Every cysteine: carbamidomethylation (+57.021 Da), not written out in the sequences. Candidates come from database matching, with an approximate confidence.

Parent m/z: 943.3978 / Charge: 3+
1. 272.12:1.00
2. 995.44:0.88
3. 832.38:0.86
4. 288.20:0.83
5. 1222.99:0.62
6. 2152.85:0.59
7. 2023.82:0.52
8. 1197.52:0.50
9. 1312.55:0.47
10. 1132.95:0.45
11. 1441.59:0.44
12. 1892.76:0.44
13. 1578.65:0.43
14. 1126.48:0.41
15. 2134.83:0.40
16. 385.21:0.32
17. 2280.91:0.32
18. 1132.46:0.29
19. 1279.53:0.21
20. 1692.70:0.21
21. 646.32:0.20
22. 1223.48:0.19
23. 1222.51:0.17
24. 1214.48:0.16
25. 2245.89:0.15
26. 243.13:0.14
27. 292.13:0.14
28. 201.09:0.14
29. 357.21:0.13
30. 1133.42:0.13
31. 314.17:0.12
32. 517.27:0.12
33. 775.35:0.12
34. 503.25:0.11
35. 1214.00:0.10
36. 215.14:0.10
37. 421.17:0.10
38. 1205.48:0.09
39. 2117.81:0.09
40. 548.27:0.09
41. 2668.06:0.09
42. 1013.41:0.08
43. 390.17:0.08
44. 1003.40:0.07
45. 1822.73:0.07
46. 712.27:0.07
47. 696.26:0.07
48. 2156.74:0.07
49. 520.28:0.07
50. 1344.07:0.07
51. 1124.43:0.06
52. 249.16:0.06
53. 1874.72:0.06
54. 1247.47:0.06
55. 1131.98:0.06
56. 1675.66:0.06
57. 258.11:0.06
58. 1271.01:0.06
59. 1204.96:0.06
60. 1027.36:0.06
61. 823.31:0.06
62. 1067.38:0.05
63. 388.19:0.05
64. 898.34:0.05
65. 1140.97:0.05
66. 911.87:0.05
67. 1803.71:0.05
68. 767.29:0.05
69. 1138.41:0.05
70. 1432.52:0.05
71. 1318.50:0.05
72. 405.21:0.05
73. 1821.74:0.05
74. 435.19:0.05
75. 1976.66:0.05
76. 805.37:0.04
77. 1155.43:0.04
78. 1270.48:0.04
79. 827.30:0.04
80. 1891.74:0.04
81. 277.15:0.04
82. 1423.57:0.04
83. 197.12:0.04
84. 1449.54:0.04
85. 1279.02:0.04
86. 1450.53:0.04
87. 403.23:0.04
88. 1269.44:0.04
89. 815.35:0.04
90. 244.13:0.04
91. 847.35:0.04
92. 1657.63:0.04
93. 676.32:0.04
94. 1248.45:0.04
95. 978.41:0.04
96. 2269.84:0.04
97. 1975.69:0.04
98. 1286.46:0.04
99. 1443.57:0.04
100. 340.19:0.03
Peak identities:
mz,ion
272.12,b3+
995.44,y8+
832.38,y7+
288.20,y2+
2152.85,y18+
2023.82,y17+
1197.52,y10+
1312.55,y11+
1441.59,y12+
1892.76,y16+
1578.65,y13+
1126.48,y9+
2134.83,y18-H2O+
385.21,b4+
2280.91,y19+
1132.46,y19-NH3++
1692.70,y14+
646.32,y5+
1222.51,y20++
243.13,internal-EL
292.13,internal-YQ
201.09,internal-AE
357.21,a4+
314.17,internal-AEL
517.27,y4+
775.35,y6+
1214.00,y20-NH3++
215.14,internal-EL-CO
421.17,internal-YQE
548.27,b5+
2668.06,y22-H2O+
1003.40,y17-H2O++
1822.73,y15+ 13C
520.28,a5+
249.16,internal-LY-CO
1675.66,y14-NH3+
258.11,internal-QE
1271.01,b22++
1204.96,b21-NH3++
388.19,y6++
1140.97,y19++
1803.71,y15-H2O+
405.21,internal-LYQ
1821.74,y15+
805.37,b7+
277.15,internal-LY
1423.57,y12-H2O+
1279.02,y21++
403.23,y3+
815.35,y7-NH3+
244.13,a3+
676.32,b6+
978.41,y8-NH3+
Plausible peptides:
- AAELYQEMAENHEDAMYGEENDLR, 0.99
Mods: none | Explained intensity: 74% | Bond coverage: 20 of 23 | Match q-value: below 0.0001 | Protein match: Signal recognition particle subunit SRP72 (SMACR_07024, A0A8S9A1F2) | Location: 125-148 | Order not fixed by the main ion series: A1-E3, L23-R24

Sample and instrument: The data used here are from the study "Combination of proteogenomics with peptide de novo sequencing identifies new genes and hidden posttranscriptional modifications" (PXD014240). organism=Sordaria macrospora. The sample: strain: R19027 (wild type); genotype: wild type; genome: PRJNA391581; material: mycelium; time: 7 days; medium: BMM liquid medium; method: trypsin digestion, pH 8. Proteins were digested with trypsin.